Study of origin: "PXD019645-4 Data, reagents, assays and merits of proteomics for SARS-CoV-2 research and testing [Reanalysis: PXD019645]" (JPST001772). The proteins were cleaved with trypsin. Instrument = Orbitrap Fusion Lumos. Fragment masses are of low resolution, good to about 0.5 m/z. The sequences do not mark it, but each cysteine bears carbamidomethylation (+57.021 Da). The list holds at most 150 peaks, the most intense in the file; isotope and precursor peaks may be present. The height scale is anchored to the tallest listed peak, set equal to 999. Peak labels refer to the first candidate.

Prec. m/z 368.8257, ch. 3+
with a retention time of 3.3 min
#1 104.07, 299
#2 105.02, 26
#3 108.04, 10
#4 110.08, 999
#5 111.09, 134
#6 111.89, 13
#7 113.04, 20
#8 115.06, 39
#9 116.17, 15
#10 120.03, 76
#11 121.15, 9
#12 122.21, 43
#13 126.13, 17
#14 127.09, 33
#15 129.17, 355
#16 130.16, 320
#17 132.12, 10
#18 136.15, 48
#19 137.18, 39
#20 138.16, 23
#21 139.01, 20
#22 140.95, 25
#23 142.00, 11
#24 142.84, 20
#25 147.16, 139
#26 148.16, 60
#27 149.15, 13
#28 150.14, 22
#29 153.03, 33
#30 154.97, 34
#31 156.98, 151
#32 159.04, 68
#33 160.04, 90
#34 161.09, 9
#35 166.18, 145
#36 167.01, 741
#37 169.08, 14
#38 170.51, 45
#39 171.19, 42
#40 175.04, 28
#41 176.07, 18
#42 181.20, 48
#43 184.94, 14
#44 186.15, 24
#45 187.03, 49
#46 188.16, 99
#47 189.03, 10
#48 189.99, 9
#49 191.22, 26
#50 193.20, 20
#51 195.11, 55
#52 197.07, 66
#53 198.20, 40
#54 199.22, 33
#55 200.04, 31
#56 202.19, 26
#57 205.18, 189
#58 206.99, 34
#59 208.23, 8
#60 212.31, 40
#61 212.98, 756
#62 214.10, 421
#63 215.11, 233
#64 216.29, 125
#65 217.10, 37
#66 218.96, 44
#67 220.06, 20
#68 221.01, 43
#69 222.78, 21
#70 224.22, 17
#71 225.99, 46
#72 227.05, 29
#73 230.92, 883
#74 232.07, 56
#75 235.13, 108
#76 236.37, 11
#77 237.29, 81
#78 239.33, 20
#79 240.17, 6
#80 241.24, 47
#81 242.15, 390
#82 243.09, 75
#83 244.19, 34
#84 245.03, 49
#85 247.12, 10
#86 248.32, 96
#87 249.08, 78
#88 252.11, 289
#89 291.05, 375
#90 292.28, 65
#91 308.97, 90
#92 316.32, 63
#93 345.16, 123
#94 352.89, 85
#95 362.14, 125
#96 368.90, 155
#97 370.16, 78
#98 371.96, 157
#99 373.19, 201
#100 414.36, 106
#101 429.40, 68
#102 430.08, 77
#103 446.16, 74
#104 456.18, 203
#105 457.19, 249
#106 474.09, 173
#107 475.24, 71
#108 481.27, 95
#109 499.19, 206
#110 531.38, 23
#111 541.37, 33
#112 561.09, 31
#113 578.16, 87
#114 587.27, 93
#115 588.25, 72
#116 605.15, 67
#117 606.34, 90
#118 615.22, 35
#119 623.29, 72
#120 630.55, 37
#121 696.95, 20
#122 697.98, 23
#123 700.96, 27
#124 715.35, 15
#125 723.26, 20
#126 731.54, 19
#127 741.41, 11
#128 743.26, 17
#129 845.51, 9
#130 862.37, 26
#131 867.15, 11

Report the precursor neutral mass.
The calculation (m/z − 1.00728) × 3 returns 1103.455 Da.

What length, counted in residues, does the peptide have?
Its length is 9 residues.

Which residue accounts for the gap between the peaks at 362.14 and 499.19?
The spacing of 137.05 matches histidine (H), whose residue mass is 137.06.

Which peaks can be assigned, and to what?
y1: 147.16
y2: 248.32
y3: 362.14
y4: 499.19
y4+++: 167.01
y7: 862.37
b5: 606.34
b6++: 371.96
y1-H2O: 129.17
y3-NH3: 345.16
b4-H2O: 457.19
immonium M: 104.07
immonium H: 110.08

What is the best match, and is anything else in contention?
(pyro)-QMMTMHNTK
Estimated confidence: 0.95